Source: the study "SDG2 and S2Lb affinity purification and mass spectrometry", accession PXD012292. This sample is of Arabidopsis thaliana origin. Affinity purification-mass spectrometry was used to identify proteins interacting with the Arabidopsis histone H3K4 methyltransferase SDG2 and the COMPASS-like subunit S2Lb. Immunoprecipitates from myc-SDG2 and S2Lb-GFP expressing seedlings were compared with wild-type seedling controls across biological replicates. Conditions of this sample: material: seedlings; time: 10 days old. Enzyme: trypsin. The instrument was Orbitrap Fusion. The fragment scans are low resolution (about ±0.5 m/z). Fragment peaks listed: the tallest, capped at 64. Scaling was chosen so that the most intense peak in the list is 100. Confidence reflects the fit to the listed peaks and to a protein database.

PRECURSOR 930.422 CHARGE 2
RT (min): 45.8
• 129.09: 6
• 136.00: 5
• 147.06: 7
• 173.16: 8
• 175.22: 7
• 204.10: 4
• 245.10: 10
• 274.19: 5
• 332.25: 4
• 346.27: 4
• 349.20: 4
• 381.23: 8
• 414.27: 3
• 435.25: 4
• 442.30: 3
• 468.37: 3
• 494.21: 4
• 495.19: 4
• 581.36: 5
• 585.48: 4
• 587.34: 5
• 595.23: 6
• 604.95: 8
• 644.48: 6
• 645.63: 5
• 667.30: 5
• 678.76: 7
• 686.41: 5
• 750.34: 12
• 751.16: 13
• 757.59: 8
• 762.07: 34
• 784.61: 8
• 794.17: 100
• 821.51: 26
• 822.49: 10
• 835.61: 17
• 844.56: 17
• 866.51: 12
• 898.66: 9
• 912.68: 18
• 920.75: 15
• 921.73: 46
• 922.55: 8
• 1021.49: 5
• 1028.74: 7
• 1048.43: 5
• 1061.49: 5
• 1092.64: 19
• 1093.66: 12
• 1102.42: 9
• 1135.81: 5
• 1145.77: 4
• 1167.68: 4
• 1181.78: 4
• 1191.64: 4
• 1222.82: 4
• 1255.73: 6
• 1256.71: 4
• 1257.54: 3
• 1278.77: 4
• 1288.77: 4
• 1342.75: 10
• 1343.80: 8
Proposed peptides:
- TATPM[Oxidation]SYGDVPETLSM[Oxidation]K	0.99
PTMs: oxidation on M5 and oxidation on M16
Molecular formula: C78H126N18O30S2
Calculated monoisotopic mass: 1858.8329 Da
Intensity explained: 52%
Cleavages seen: 9 of 16
Measured neutral mass: 1858.829 Da
Residues the ladder does not order: T1-A2, P4-M5, G8-V10, P11-T13, S15-M16
Peak labels: 147.06 [y1]; 173.16 [b2]; 274.19 [b3]; 381.23 [y3]; 494.21 [y4]; 587.34 [b6-H2O]; 750.34 [b7-H2O]; 794.17 [y14^2]; 821.51 [y7]; 822.49 [y7+i]; 835.61 [y15-H2O^2]; 844.56 [y15^2]; 921.73 [precursor-H2O^2]; 1021.49 [b10-H2O]; 1092.64 [y10]; 1093.66 [y10+i]; 1255.73 [y11]; 1256.71 [y11+i]; 1342.75 [y12]; 1343.80 [y12+i]